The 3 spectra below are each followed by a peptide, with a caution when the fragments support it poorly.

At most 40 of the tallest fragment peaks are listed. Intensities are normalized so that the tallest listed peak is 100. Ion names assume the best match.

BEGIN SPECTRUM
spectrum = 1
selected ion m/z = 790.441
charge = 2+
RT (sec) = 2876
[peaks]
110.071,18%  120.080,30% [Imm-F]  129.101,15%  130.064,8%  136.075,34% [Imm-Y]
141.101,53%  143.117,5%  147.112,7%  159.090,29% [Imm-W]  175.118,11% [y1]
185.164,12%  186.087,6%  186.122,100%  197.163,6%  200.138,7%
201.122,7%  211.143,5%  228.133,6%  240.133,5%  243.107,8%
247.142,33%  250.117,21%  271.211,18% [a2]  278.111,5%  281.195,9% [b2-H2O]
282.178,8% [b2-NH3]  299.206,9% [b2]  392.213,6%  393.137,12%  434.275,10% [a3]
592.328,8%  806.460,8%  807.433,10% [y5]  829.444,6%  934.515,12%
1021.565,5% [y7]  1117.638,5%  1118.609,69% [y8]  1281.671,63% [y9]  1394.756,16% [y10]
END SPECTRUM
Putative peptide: K[Carbamidomethyl]IYPTIWWLFR
Posterior probability: 55%
Not ruled out: [Carbamidomethyl]-KIYPTIWWLFR, probability 35%
These differ only in where the modification sits.

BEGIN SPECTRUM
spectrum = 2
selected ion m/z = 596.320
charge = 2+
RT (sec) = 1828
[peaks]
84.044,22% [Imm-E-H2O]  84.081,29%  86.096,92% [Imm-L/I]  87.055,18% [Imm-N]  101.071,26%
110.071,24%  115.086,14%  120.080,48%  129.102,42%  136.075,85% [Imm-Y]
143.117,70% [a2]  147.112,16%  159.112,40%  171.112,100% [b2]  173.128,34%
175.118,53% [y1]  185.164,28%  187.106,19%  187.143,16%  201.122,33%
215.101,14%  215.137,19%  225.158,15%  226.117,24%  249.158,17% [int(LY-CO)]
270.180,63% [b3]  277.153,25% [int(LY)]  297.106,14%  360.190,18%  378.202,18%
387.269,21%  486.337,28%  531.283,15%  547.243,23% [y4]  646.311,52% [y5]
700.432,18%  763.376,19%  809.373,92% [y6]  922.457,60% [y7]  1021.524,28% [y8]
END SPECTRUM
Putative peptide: AVVLYVENER
Posterior probability: 99%
Not ruled out: none close
Intensity explained: 57%
Cleavages seen: 6 of 9
Specificity: one end was not made by the enzyme
Order not shown by the fragments: A1-V2, E7-E9

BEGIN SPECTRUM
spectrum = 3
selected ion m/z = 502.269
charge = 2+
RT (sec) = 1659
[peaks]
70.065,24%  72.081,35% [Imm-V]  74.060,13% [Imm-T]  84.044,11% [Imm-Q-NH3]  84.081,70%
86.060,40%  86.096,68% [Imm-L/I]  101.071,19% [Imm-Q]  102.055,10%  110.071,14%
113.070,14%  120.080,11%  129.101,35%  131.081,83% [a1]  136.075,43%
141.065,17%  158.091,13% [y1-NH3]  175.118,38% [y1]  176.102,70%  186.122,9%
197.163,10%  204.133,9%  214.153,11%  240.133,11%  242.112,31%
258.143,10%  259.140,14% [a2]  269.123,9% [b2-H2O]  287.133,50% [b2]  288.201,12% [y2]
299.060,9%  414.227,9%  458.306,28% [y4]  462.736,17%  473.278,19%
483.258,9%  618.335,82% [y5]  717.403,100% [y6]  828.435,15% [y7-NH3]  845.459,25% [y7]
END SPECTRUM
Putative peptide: [Carbamidomethyl]-TQVC[Carbamidomethyl]GILR
Posterior probability: 85%
Not ruled out: none close
Intensity explained: 55%
Cleavages seen: 6 of 7
Order not shown by the fragments: G5-I6

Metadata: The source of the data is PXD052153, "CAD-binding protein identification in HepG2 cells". Derived from Homo sapiens. Enzymatic digestion was performed using trypsin. Mass spectrometer: Q Exactive. Fragmentation method: HCD.